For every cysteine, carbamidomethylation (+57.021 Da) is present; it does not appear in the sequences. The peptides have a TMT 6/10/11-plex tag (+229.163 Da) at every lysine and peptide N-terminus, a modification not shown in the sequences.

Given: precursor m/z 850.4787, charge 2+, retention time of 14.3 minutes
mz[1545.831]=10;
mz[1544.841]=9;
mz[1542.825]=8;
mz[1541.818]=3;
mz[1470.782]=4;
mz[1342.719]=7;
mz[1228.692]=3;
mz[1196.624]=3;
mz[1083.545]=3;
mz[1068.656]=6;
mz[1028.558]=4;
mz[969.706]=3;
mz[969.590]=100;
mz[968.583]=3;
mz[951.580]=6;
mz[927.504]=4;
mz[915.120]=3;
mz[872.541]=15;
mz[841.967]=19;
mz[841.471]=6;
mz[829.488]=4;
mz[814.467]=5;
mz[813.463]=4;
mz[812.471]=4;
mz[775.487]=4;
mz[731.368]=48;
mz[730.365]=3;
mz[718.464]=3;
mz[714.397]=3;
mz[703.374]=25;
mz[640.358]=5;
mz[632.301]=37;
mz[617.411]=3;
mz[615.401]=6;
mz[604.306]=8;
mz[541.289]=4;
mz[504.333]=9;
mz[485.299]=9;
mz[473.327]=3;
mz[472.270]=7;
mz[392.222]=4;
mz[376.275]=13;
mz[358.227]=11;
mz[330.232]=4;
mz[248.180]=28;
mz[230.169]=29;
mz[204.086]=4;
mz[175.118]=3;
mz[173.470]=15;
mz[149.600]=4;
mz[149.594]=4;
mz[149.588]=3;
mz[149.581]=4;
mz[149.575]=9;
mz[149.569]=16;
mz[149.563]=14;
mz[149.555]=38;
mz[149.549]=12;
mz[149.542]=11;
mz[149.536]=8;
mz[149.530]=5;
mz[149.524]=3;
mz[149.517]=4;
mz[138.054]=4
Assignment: QNCVPPGTIQK
Chance of being right: 99%
PTMs: only the fixed ones
Precursor error: -3.8 ppm
Intensity explained: 57%
Backbone bonds with an ion: 10 of 10
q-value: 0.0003
From protein: Putative 1,3-beta-glucan protein (CTHT_0061940, G0SE02)
Species: Chaetomium thermophilum
Precursor neutral mass: 1698.943 Da
Matched peaks:
376.275,y1+
504.333,y2+
617.411,y3+
718.464,y4+
775.487,y5+
872.541,y6+
969.590,y7+
485.299,y7++
1068.656,y8+
1228.692,y9+
1342.719,y10+
358.227,b1+
472.270,b2+
632.301,b3+
731.368,b4+
1083.545,b8+
1196.624,b9+
951.580,y7-H2O+
330.232,a1+
604.306,a3+
703.374,a4+
841.471,precursor-H2O++
841.967,precursor-NH3++
230.169,tag ion

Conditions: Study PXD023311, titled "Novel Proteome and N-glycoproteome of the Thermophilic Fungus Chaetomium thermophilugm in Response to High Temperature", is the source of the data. In terms of species, the sample is from Thermochaetoides thermophila. Recorded for this sample: strain: CGMCC 3.17990; material: mycelium; medium: CCM medium; time: 3 days growth; temperature: 30, 50 and 55 °C mixed in one TMT set; fraction: 12. Proteolysis: trypsin. Acquisition: HCD on Q Exactive Plus.